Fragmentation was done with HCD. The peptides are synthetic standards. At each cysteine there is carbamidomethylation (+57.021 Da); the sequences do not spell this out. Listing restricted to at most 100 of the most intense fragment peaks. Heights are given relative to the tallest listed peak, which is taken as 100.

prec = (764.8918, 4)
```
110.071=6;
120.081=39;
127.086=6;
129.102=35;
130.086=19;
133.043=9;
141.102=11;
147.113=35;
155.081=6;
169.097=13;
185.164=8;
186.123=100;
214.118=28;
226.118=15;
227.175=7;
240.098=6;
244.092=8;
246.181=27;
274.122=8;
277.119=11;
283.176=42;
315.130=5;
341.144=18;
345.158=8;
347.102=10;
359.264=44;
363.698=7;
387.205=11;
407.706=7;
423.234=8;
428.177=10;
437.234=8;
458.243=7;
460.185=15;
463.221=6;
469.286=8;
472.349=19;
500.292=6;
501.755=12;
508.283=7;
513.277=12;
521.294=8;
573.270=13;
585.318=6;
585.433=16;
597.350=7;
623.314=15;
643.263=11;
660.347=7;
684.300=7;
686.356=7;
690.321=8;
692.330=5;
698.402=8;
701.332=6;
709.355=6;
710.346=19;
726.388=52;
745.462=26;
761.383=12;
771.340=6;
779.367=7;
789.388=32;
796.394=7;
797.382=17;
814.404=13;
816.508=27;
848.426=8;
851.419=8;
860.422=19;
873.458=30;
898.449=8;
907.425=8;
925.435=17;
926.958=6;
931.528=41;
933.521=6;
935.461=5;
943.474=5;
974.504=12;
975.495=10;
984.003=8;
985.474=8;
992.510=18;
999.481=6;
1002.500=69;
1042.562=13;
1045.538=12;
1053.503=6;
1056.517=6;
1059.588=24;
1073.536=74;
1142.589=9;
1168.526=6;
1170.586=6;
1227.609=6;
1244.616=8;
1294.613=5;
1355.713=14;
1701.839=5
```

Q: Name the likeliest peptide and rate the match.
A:
* NVVRQEFEAPGKPQDSSQQDACLILVK: 0.99

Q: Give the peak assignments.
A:
147.11 y(1)
246.18 y(2)
359.26 y(3)
472.35 y(4)
585.43 y(5)
745.46 y(6)
816.51 y(7)
931.53 y(8)
1059.59 y(9)
1701.84 y(15)
851.42 y(15)++
992.51 y(18)++
214.12 b(2)
469.29 b(4)
597.35 b(5)
726.39 b(6)
363.70 b(6)++
873.46 b(7)
437.23 b(7)++
1002.50 b(8)
501.76 b(8)++
1073.54 b(9)
1170.59 b(10)
1227.61 b(11)
1355.71 b(12)
848.43 b(15)++
935.46 b(17)++
999.48 b(18)++
129.10 y(1)-H2O
130.09 y(1)-NH3
1042.56 y(9)-NH3
521.29 y(9)-H2O++
585.32 y(10)-H2O++
984.00 y(18)-NH3++
985.47 b(8)-NH3
1056.52 b(9)-NH3
186.12 a(2)
974.50 a(8)
1045.54 a(9)
1142.59 a(10)
127.09 int PG-CO
141.10 int AP-CO
155.08 int PG
169.10 int AP
226.12 int PQ
227.18 int LI
244.09 int QD
274.12 int CL
277.12 int EF
283.18 int PGK
315.13 int QDA
341.14 int PQD
345.16 int ACL
347.10 int DAC
387.21 int CLI
428.18 int PQDS
458.24 int ACLI
460.19 int DACL
500.29 int CLIL
513.28 int VRQE
623.31 int PGKPQD
120.08 imm F
133.04 imm C(cam)